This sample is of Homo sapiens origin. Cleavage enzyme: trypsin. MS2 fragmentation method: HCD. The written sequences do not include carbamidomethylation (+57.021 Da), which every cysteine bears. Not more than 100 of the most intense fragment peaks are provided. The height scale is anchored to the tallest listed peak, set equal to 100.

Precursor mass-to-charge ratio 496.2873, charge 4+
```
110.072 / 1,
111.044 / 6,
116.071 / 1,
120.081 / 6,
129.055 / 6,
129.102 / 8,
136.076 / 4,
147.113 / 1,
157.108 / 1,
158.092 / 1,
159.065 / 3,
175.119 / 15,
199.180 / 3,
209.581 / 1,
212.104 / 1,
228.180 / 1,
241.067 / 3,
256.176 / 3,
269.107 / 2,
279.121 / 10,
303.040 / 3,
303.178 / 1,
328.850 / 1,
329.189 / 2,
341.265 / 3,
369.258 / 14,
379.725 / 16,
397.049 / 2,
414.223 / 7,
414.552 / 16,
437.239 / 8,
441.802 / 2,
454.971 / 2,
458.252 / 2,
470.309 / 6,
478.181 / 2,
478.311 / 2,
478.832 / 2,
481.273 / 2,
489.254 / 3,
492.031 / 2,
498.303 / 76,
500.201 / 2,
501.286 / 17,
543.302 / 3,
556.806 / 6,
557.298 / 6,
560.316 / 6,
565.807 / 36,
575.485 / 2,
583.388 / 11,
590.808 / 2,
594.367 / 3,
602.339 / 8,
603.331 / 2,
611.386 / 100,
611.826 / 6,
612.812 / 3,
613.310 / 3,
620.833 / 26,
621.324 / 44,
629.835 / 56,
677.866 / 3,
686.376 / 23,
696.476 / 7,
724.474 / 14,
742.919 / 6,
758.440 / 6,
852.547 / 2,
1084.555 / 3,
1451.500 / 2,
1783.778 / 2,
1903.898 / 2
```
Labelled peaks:
120.081 → b2-17(2+)
157.108 → y1-18
158.092 → y1-17
175.119 → y1
228.180 → a2
256.176 → b2
303.178 → y2
341.265 → a3
369.258 → b3
379.725 → y5(2+)
437.239 → y6(2+)
470.309 → a4
481.273 → b4-17
489.254 → y3
492.031 → p-17(4+)
498.303 → b4
501.286 → y7(2+)
556.806 → y8-18(2+)
557.298 → y8-17(2+)
565.807 → y8(2+)
583.388 → a5
594.367 → b5-17
602.339 → y4
611.386 → b5
620.833 → y9-18(2+)
621.324 → y9-17(2+)
629.835 → y9(2+)
677.866 → y10-17(2+)
686.376 → y10(2+)
696.476 → a6
724.474 → b6
742.919 → y11(2+)
758.440 → y5
Best hit: RVLELIQEKDRLWQR - firm
Modifications: none
Molecular formula: C88H148N28O24
Calculated monoisotopic mass: 1981.1221 Da
Share of listed intensity explained: 80%
Protein match: RUN and FYVE domain-containing protein 4 (RUFY4, Q6ZNE9)